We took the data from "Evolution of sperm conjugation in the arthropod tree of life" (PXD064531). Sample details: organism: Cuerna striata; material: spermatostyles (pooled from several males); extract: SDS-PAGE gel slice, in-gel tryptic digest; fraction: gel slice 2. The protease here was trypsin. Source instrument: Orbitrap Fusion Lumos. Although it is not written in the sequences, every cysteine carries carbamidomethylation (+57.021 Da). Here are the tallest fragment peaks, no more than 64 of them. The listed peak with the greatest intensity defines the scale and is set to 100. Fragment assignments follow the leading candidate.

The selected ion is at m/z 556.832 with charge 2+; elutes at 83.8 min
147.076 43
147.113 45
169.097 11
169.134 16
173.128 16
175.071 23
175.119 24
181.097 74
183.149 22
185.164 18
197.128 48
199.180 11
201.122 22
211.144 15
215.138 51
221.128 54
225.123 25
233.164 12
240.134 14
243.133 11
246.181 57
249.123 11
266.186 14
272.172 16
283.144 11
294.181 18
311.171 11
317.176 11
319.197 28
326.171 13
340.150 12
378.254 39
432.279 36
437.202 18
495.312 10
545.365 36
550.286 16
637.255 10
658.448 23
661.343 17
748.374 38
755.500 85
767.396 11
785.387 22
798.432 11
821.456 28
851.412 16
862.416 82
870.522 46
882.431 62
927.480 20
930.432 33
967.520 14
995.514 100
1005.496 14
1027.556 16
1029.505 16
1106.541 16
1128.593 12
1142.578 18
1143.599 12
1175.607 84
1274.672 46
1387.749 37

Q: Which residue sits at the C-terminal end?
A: Lysine, i.e. K.

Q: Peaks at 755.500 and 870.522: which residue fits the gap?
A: A gap of 115.022 fits aspartate (D), residue mass 115.027.

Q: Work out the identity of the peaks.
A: y1 +K 147.113, y3 +AT 319.197, y4 +I 432.279, y5 +L 545.365, y6 +L 658.448, y7 +P 755.500, y7 2+ 378.254, y8 +D 870.522, b2 +EL 243.133, b2-H2O 225.123, b3-H2O 340.150, b4-H2O 437.202, b5-H2O 550.286, a2 215.138, internal LDP 326.171

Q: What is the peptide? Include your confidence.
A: ELDPLLIATK (confidence 99%)

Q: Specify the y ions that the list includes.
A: y1, y3, y4, y5, y6, y7 and y8.

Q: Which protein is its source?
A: Transient receptor ion channel domain-containing protein (g.9193, A0A1B6FSQ1, Cuerna arida), residues 125 to 134 (other genes whose proteins hold it: 1).

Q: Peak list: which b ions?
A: b2.

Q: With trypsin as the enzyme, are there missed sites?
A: The peptide contains none.